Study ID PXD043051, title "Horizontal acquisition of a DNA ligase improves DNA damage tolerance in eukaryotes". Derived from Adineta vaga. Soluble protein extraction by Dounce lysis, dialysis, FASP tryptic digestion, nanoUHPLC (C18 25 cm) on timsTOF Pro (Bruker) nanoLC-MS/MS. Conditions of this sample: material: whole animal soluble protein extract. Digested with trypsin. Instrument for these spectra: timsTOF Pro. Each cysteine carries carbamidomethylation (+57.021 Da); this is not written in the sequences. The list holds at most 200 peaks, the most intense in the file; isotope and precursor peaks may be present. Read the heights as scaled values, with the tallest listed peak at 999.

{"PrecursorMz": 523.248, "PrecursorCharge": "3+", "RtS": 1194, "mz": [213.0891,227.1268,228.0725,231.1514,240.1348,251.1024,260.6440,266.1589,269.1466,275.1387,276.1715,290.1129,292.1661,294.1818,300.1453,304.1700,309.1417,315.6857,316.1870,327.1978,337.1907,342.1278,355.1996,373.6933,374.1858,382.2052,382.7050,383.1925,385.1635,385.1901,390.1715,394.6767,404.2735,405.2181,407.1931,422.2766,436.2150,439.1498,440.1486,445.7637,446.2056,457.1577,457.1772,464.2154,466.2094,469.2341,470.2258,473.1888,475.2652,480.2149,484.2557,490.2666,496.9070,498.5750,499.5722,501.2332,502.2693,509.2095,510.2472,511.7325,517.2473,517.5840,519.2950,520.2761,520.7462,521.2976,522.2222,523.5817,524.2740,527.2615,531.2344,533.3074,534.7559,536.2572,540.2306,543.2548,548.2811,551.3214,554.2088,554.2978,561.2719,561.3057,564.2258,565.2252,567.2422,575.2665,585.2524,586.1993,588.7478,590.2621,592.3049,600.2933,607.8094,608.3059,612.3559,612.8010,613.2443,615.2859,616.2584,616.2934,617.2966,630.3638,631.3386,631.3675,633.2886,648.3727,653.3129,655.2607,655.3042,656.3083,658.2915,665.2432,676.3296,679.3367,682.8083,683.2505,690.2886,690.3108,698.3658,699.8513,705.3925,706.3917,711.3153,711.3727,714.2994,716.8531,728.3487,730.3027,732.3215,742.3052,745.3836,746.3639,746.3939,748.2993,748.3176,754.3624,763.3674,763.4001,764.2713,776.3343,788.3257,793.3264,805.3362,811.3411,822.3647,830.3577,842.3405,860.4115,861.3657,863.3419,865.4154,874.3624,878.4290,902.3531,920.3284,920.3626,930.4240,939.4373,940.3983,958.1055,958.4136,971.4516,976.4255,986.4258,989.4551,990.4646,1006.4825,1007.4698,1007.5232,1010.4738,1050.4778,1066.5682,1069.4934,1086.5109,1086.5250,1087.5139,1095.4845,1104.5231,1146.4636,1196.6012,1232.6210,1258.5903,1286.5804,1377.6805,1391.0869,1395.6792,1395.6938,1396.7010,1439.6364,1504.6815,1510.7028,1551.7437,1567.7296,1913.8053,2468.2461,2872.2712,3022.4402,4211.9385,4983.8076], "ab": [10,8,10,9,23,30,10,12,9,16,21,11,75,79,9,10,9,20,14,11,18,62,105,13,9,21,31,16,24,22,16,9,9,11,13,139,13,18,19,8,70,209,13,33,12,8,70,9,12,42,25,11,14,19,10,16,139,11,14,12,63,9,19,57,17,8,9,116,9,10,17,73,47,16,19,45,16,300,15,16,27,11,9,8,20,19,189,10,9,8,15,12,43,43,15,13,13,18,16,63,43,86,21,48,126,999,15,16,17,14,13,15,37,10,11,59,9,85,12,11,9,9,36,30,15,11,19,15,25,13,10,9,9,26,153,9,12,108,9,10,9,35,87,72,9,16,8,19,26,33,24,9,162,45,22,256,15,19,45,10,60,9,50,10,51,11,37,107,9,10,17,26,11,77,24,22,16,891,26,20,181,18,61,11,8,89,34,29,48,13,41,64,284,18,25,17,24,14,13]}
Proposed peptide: GDYKPEDDPEKFK
Confidence: high, 99%
Formula: C70H102N16O25; Monoisotopic mass: 1566.7202 Da; Share of listed intensity explained: 64%; Bonds covered: 12 of 12; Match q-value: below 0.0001; Observed mass: 1566.722 Da; Order not fixed by the main ion series: none
Fragment ions: int DP = 213.0891, y2-18 = 276.1715, int YK = 292.1661, y2 = 294.1818, y5-18(2+) = 315.6857, y5-18(2+) isotope = 316.1870, int KPE-18 = 337.1907, int PED = 342.1278, int KPE = 355.1996, y6-17(2+) = 373.6933, y6(2+) = 382.2052, int DYK = 407.1931, y3 = 422.2766, b4-18 = 446.2056, int PEDD = 457.1577, b4 = 464.2154, int KPED = 470.2258, int PEKF = 502.2693, b9(2+) = 509.2095, prec-18(3+) = 517.2473, prec-18(3+) isotope = 517.5840, y4-18 = 533.3074, b5-18 = 543.2548, y4 = 551.3214, int PEDDP = 554.2088, b5 = 561.2719, y10-18(2+) = 607.8094, y10-18(2+) isotope = 608.3059, y5-18 = 630.3638, y5-17 = 631.3386, y5-18 isotope = 631.3675, y5 = 648.3727, int PEDDPE = 683.2505, b6 = 690.3108, b12(2+) = 711.3153, y6-18 = 745.3836, y6-17 = 746.3639, y6-18 isotope = 746.3939, y6 = 763.4001, b7 = 805.3362, y7-18 = 860.4115, y7 = 878.4290, b8-18 = 902.3531, b8 = 920.3626, y8-18 = 989.4551, y8-18 isotope = 990.4646, y8 = 1007.4698, y9-18 = 1086.5109, y9-18 isotope = 1087.5139, y9 = 1104.5231, b10 = 1146.4636, y10 = 1232.6210, y11-18 = 1377.6805, y11 = 1395.6792, y12 = 1510.7028, prec = 1567.7296